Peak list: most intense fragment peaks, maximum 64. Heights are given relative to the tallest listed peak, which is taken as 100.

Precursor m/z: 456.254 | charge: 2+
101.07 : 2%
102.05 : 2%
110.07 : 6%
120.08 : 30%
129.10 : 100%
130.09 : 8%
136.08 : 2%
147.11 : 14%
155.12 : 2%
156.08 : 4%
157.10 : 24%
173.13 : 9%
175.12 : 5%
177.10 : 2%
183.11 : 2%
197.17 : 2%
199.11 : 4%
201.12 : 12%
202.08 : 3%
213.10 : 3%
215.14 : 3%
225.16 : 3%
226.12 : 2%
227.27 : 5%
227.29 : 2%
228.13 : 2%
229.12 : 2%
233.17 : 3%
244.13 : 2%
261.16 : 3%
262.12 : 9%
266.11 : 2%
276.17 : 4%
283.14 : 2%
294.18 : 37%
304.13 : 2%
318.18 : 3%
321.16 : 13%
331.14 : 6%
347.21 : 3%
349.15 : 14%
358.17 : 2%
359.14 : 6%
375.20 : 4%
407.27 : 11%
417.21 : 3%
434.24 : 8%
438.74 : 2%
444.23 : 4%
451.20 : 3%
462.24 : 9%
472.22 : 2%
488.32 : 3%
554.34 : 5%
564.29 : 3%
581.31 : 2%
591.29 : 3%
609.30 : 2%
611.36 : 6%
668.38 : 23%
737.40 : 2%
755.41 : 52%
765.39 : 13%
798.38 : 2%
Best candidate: [Carbamyl]-LSGGFLFK
P(correct): 0.90
Alternatives: none close
Mods: carbamylation on the N-terminus; Formula: C44H66N10O11; Calculated monoisotopic mass: 910.4913 Da; Cleavages seen: 7 of 7; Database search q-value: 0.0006; Observed mass: 910.493 Da
Matched peaks:
120.08	imm. F
129.10	a1
130.09	y1-NH3
147.11	y1
157.10	b1
202.08	int. SGG
226.12	b2-H2O
233.17	int. FL-CO
244.13	b2
261.16	int. FL
262.12	int. GGF
276.17	y2-H2O
283.14	b3-H2O
294.18	y2
318.18	int. GFL
349.15	int. SGGF
358.17	b4
375.20	int. GGFL
407.27	y3
554.34	y4
611.36	y5
668.38	y6
737.40	y7-H2O
755.41	y7
765.39	b7

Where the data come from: Digested with trypsin. Ion dissociation was performed by HCD.